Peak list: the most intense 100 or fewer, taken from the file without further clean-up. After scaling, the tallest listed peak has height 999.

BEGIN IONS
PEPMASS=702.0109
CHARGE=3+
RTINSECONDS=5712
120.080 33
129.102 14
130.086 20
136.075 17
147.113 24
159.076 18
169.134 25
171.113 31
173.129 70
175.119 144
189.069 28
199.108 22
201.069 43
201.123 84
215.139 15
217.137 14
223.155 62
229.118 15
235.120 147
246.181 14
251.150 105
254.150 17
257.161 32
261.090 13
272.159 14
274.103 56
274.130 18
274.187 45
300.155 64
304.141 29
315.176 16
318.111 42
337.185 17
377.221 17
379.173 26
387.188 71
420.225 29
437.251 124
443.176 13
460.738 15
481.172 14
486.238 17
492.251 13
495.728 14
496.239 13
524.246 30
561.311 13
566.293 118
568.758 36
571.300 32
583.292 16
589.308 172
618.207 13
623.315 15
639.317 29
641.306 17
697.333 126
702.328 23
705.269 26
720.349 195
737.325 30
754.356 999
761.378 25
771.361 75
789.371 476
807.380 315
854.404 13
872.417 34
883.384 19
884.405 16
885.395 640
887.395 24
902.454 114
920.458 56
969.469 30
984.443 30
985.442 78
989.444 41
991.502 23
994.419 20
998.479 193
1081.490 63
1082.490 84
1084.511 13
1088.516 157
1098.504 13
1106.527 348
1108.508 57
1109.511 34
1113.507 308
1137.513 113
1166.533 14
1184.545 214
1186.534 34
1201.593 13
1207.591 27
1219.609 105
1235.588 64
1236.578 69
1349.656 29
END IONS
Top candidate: HPSGPLMSIADLMGMEYVR
Conf.: 99%
Modifications: none
Calculated mass: 2102.9951 Da
Bond coverage: 15 of 18
Species: Candidatus Methylomirabilis
Neutral mass: 2103.011 Da
Peak annotations: Y immonium (136.08) | internal SI-CO (173.13) | y(1) (175.12) | internal MG (189.07) | internal SI (201.12) | internal DL (229.12) | b(2) (235.12) | internal SIA-H2O (254.15) | y(2)-NH3 (257.16) | internal ME (261.09) | internal SIA (272.16) | y(2) (274.19) | internal IAD (300.16) | b(3)-H2O (304.14) | internal GME (318.11) | b(4) (379.17) | internal SIAD (387.19) | y(3)-NH3 (420.23) | y(3) (437.25) | b(9)++ (460.74) | internal GMEY (481.17) | a(6) (561.31) | y(4) (566.29) | b(6)-H2O (571.30) | internal PSGPLM (583.29) | b(6) (589.31) | y(5) (697.33) | b(7) (720.35) | y(6)-NH3 (737.33) | y(6) (754.36) | b(8)-H2O (789.37) | b(8) (807.38) | y(7) (885.40) | b(9)-H2O (902.45) | b(9) (920.46) | b(10) (991.50) | y(8) (998.48) | b(11)-H2O (1088.52) | b(11) (1106.53) | y(9) (1113.51) | y(10)-H2O (1166.53) | y(10) (1184.55) | b(12)-H2O (1201.59) | b(12) (1219.61)

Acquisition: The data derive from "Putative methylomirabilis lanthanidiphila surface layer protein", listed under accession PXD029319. Sampled organism(s): Candidatus Methylomirabilis lanthanidiphila. Experimental condition: material: enriched S-layer patches from bioreactor enrichment culture; medium: nitrite mineral medium with methane; extract: S-layer enrichment (SDS boiling, ultracentrifugation). Proteolytic enzyme: trypsin. For these measurements the instrument was Q Exactive.